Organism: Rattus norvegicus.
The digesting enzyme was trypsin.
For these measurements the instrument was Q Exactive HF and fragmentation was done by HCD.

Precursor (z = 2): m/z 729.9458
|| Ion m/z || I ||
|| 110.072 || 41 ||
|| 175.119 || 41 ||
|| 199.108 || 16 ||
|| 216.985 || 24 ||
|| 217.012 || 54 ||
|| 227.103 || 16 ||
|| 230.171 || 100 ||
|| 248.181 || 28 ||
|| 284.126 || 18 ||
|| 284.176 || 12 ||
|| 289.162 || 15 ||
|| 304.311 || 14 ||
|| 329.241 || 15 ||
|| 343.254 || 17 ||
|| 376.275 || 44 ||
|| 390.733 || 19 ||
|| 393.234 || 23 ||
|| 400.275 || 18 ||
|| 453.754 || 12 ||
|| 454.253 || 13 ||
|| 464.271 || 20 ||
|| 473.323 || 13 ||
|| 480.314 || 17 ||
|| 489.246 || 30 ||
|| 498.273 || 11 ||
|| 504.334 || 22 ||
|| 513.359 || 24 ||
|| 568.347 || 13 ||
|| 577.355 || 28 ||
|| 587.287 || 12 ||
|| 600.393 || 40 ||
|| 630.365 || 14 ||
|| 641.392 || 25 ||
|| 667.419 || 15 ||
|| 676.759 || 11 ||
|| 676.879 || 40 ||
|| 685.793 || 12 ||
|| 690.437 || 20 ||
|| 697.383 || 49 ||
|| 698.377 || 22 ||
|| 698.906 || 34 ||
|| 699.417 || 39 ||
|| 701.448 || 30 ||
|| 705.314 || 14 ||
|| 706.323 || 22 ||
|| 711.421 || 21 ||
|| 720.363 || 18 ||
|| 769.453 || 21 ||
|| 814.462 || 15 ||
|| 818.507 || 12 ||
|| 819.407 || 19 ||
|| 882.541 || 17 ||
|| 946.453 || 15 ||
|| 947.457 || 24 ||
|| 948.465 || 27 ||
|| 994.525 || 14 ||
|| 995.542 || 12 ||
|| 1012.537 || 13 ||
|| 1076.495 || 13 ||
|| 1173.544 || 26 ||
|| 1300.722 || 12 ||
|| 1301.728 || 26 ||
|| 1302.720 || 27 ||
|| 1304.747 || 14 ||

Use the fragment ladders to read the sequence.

The precursor appears at m/z 729.9458 with charge 2+; its neutral mass is 1457.877 Da.

y ions: C-terminus first, starting mass water plus a proton (19.018):
y1 376.275: +357.257 = K(+229.16)
y2 504.334: +128.059 = Q
y3 641.392: +137.058 = H
y4 769.453: +128.061 = Q
y5 882.541: +113.088 = L/I
From the last y ion to the whole peptide (MH+): 576.34 = an open gap

b ions, from the N-terminus, starting at a proton (1.007):
b1 393.234: +392.227 = Y with the terminal +229.16
b2 464.271: +71.037 = A
b3 577.355: +113.084 = L/I
b4 690.437: +113.082 = L/I
b5 818.507: +128.070 = Q
What remains between the final b ion and the whole peptide (MH+, less water)? 622.37 = an open gap

(+229.16)-YALIQHQK(+229.16), calculated mass 1457.876 Da, is the peptide that was matched. These steps cannot tell L from I.

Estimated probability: 99%
Fragment assignments:
230.171  cleaved tag
376.275  y1
110.072  H immonium
577.355  b3
641.392  y3
393.234  b1
504.334  y2
769.453  y4
464.271  b2
690.437  b4
882.541  y5
818.507  b5